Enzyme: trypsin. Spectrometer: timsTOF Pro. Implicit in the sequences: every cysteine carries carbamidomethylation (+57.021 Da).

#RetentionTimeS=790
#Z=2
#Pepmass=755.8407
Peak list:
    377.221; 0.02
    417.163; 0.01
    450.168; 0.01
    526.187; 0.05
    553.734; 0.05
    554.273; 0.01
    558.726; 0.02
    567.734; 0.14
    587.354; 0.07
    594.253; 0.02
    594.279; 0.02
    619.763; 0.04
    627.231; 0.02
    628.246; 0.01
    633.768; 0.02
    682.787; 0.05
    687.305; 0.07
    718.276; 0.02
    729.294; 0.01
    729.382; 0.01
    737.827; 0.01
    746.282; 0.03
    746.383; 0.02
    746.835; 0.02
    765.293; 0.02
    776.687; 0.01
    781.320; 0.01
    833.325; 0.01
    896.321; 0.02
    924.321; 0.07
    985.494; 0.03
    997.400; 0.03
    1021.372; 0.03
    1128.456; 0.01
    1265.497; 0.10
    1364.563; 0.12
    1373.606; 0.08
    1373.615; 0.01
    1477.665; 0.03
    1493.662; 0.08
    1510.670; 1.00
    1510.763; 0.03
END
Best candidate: HGESDTHCPLMVK
Estimated confidence: 99%
PTMs: only the fixed ones; Theoretical neutral mass: 1509.6704 Da; Bonds covered: 9 of 12; Measured neutral mass: 1509.667 Da; Order taken from the database: G2-E3, S4-D5, H7-C8
Annotation: 377.22 y(3), 526.19 b(5), 558.73 b(10)-H2O^2, 567.73 b(10)^2, 587.35 y(5), 594.28 y(10)^2, 627.23 b(6), 682.79 b(12)^2, 687.31 y(12)^2, 746.28 b(7)-H2O, 746.84 prec-H2O^2, 896.32 a(8), 924.32 b(8), 985.49 y(8), 1021.37 b(9), 1265.50 b(11), 1364.56 b(12), 1373.62 y(12), 1510.67 prec